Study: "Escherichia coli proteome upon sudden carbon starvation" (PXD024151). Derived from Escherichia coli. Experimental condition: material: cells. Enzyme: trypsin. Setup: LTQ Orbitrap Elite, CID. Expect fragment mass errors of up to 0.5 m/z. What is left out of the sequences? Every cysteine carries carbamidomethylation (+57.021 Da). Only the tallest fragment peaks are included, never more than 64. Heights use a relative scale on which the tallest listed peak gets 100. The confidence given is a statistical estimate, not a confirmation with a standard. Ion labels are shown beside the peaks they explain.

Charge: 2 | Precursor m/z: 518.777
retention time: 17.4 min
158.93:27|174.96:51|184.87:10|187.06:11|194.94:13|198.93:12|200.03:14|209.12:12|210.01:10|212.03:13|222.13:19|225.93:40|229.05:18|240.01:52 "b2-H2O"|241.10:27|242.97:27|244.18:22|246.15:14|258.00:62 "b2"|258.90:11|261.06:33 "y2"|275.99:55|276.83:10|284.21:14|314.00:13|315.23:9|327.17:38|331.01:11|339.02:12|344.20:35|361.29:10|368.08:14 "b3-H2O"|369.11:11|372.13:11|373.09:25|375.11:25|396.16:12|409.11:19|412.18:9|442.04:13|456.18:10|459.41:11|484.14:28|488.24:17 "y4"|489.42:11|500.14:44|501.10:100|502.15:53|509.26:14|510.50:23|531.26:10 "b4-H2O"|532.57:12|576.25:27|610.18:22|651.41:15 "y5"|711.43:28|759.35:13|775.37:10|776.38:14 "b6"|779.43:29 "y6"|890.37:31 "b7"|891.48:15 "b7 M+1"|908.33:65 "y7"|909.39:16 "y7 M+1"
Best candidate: KEQYNLNK
Certainty: firm
Molecular formula: C45H73N13O15
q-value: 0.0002
Protein match: tRNA-cytidine(32) 2-sulfurtransferase (ttcA, Q8X8Q5)
Residues: 10-17
Species: Escherichia coli
Observed mass: 1035.539 Da